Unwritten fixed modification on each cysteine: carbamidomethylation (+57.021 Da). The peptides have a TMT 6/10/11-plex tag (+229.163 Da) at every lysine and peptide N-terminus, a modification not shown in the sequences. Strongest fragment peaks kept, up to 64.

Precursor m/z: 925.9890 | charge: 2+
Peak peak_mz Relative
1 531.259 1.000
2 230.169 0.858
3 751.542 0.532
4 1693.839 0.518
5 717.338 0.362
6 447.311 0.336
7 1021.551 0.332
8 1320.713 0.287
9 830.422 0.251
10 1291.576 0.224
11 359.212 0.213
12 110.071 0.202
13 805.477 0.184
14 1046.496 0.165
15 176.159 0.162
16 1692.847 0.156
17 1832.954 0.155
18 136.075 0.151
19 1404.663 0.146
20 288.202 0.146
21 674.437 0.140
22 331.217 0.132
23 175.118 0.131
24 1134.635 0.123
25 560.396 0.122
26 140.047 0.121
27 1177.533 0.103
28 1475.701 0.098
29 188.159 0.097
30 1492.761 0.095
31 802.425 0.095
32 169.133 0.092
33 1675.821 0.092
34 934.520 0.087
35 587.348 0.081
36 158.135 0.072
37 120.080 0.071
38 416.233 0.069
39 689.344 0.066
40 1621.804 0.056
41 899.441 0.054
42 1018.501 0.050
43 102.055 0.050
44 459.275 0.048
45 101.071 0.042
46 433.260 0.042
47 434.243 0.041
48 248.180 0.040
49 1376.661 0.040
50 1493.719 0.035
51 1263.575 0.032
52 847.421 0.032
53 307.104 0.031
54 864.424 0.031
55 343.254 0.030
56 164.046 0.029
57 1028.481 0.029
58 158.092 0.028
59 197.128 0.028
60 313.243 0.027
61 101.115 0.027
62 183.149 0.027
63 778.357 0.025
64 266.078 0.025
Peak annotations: 447.311 [y(2)], 560.396 [y(3)], 674.437 [y(4)], 805.477 [y(5)], 934.520 [y(6)], 1021.551 [y(7)], 1134.635 [y(8)], 1320.713 [y(9)], 1492.761 [y(11)], 359.212 [b(1)], 416.233 [b(2)], 531.259 [b(3)], 717.338 [b(4)], 830.422 [b(5)], 1046.496 [b(7)], 1177.533 [b(8)], 1291.576 [b(9)], 1404.663 [b(10)], 1475.701 [b(11)], 899.441 [b(6)-H2O], 1028.481 [b(7)-H2O], 331.217 [a(1)], 689.344 [a(4)], 802.425 [a(5)], 1018.501 [a(7)], 1263.575 [a(9)], 1376.661 [a(10)], 102.055 [imm. E], 230.169 [cleaved tag]
Peptide: EGDWISEMNLAK
Probability: 0.99
Intensity explained: 63% | Bond coverage: 11 of 11 | Protein match: Ion transport domain-containing protein (NEMVEDRAFT_v1g232965, A7SB72) | Organism: Nematostella vectensis

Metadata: The sample was obtained from Nematostella vectensis. Recorded for this sample: material: decellularized mesoglea (extracellular matrix). Digestion: trypsin. Instrument used: Q Exactive.